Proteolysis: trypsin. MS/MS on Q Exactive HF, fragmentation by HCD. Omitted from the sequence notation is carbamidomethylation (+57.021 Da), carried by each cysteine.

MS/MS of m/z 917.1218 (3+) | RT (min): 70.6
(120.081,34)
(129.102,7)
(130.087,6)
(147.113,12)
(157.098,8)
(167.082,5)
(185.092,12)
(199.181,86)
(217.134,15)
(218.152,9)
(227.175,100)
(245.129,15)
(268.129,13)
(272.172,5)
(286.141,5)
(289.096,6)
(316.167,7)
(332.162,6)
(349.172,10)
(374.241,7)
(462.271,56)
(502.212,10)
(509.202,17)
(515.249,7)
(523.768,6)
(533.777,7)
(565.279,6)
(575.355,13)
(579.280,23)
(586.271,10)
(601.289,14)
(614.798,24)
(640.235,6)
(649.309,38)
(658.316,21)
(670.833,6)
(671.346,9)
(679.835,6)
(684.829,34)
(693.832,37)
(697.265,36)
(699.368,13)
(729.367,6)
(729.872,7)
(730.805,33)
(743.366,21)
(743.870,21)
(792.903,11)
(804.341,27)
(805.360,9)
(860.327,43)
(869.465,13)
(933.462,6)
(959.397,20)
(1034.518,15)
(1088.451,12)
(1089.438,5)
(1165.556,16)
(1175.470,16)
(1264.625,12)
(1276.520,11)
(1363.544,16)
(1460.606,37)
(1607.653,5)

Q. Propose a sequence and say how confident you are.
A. YREHLGLCQASAVVMTQDDLPFAK (very strong, 99%)

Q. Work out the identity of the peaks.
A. 120.081 imm(F); 129.102 y1-H2O; 130.087 y1-NH3; 147.113 y1; 218.152 y2; 316.167 int. PFA; 332.162 int. VMT; 462.271 y4; 515.249 b8(2+); 575.355 y5; 579.280 b9(2+); 586.271 b4; 614.798 b10(2+); 649.309 b11-H2O(2+); 658.316 b11(2+); 684.829 b12-H2O(2+); 693.832 b12(2+); 743.366 b13(2+); 743.870 b13(2+)+i; 792.903 b14(2+); 869.465 b7; 933.462 y8; 1034.518 y9; 1165.556 y10; 1264.625 y11

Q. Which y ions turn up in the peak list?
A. y1, y2, y4, y5, y8, y9, y10 and y11.

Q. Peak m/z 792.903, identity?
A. The ion b14(2+) gives the peak at m/z 792.903; it corresponds to the first 14 residues (YREHLGLCQASAVV), charge 2+.

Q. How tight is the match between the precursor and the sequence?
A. Error +2.6 ppm vs. calculated m/z 917.1194.